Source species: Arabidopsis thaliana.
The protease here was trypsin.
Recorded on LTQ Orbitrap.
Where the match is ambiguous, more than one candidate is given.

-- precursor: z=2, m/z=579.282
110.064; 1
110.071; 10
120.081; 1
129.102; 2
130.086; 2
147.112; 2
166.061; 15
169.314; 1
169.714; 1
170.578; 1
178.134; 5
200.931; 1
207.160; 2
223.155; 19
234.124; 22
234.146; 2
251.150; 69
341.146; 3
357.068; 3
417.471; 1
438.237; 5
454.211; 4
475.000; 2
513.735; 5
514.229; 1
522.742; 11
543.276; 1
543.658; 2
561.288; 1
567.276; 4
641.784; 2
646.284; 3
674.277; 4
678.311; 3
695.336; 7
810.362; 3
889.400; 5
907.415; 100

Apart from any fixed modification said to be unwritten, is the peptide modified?
No reportable modification.

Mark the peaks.
110.071 [H immonium], 120.081 [F immonium], 129.102 [y1-H2O], 130.086 [y1-NH3], 147.112 [y1], 223.155 [a2], 234.146 [y2], 251.150 [b2], 341.146 [PDQ internal], 438.237 [y4], 454.211 [y8++], 513.735 [y9-H2O++], 514.229 [y9-NH3++], 522.742 [y9++], 567.276 [y5], 674.277 [PDQEGF internal], 678.311 [y6-NH3], 695.336 [y6], 810.362 [y7], 889.400 [y8-H2O], 907.415 [y8]

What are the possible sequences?
LHPDQEGFSK
ID confidence: 99%

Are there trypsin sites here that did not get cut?
None were missed.

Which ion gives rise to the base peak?
m/z 907.415, ion y8, the last 8 residues (PDQEGFSK), charge 1+.

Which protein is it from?
ABC transporter F family member 4 (ABCF4, Q9M1H3), residues 586 to 595 (shared; other genes: 1).